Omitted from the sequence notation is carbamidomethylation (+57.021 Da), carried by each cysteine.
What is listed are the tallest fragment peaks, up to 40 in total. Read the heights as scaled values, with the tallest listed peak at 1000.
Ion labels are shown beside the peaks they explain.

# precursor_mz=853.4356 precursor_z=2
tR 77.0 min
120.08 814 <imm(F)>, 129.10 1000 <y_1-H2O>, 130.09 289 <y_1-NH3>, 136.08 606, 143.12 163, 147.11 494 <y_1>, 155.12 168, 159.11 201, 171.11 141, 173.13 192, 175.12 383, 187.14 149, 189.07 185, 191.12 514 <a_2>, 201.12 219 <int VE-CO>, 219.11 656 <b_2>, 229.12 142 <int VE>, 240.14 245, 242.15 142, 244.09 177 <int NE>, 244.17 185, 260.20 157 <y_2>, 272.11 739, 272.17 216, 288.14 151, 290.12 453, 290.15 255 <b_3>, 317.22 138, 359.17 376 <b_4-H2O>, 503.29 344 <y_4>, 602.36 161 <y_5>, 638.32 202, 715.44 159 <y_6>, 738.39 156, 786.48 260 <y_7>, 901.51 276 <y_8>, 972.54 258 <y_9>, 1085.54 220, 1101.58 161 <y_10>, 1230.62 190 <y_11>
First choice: AFASVEEAN[Deamidated]ALVNEIK
Confidence: 99%
PTMs: deamidation on N9
Elemental formula: C75H120N18O27
Calculated mass: 1704.8570 Da
Precursor error: -0.2 ppm
Intensity explained: 58%
Bond coverage: 12 of 15
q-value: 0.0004
Protein: Uncharacterized protein (KsCSTR_14590, Q1Q1C8)
Organism: Kuenenia stuttgartiensis
Order taken from the database: A1-F2, S4-V5, N13-E14

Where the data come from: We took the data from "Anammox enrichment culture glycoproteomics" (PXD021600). The study's record names Candidatus Kuenenia stuttgartensis and Candidatus Brocadia sapporoensis. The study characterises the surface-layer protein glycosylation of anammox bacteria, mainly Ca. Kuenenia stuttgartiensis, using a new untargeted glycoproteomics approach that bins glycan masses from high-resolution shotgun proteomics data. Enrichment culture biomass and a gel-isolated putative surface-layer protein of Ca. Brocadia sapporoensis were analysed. Conditions of this sample: material: enrichment culture biomass. Proteins were cut into peptides with trypsin. The instrument in this experiment was Q Exactive; ions were fragmented by HCD.